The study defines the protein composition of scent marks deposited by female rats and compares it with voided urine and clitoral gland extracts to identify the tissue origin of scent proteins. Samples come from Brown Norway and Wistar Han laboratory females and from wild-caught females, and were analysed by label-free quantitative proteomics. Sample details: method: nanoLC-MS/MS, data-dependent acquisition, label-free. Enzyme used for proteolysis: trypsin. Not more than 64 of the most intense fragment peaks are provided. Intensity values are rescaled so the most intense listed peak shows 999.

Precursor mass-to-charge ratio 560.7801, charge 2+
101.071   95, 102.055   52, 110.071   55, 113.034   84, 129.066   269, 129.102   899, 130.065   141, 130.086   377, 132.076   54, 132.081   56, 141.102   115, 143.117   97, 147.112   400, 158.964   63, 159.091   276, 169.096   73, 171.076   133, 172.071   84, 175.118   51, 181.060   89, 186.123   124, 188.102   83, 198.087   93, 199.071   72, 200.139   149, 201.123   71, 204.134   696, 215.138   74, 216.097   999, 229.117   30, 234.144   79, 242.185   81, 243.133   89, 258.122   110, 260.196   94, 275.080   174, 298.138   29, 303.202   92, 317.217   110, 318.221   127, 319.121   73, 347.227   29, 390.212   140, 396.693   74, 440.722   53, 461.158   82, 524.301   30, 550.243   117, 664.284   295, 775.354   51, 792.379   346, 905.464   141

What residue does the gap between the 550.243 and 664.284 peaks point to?
Observed difference: 114.041. Matching residue: asparagine (N). Residue mass: 114.043.

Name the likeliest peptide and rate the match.
1) TNIKNC[Carbamidomethyl]WGK, probability 0.99

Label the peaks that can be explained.
y1-H2O = 129.102; y1-NH3 = 130.086; y1 = 147.112; immonium W = 159.091; y2-H2O = 186.123; a2 = 188.102; b2-H2O = 198.087; b2-NH3 = 199.071; y2 = 204.134; b2 = 216.097; int(IK) = 242.185; int(NC[Carbamidomethyl]) = 275.080; y3 = 390.212; y6++ = 396.693; int(NC[Carbamidomethyl]W) = 461.158; y4 = 550.243; y5 = 664.284; y6-NH3 = 775.354; y6 = 792.379; y7 = 905.464

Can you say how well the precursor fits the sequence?
Since the calculated m/z is 560.7820, the error works out to -3.4 ppm.

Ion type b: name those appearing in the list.
b2.

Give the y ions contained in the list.
y1, y2, y3, y4, y5, y6 and y7.

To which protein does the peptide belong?
Hemoglobin subunit alpha-1/2 (Hba1, P01946), residues 9 to 17 (shared; other genes: 4).